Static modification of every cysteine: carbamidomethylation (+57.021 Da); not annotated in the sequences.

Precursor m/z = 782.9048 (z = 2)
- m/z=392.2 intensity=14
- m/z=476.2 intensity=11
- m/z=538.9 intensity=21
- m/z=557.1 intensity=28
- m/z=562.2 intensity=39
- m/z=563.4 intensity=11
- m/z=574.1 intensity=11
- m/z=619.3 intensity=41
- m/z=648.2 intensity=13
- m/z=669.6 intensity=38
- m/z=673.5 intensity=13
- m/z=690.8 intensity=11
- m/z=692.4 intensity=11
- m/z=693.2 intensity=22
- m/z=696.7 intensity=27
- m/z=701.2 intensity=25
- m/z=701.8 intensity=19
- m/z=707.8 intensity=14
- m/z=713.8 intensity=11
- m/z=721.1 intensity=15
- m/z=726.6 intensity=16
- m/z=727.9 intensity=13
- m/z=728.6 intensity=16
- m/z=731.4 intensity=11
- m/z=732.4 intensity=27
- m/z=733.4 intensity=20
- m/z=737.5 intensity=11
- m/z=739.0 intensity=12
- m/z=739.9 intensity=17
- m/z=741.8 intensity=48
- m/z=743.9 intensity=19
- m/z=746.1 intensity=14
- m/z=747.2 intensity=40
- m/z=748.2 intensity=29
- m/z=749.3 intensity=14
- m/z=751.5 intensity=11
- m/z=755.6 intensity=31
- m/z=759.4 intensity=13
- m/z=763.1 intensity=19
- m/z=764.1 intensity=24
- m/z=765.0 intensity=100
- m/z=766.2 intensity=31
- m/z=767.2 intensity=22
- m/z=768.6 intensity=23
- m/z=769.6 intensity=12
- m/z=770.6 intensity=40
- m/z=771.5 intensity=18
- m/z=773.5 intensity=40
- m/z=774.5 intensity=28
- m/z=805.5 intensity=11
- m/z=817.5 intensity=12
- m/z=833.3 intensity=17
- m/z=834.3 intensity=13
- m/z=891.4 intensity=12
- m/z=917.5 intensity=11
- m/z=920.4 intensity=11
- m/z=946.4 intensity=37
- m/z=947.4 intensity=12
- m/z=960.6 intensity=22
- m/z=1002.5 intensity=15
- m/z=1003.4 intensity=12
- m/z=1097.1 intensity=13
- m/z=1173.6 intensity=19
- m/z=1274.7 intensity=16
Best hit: (+42.01)-MFGGGLDIIGGLTGSK 0.45; (+42.01)-MFGGGLDIIGGITGSK 0.45
Precursor neutral mass: 1563.795 Da
Annotated peaks, taking the likeliest candidate:
392.2 y4
562.2 y6
619.3 y7
732.4 y8
960.6 y10
833.3 b8
946.4 b9
1173.6 b12
1274.7 b13
692.4 a7
773.5 prec-H2O^2+
947.4 b9 isotope

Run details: Protease: trypsin. Note that fragmentation was by CID. Fragment m/z values are accurate only to about 0.5.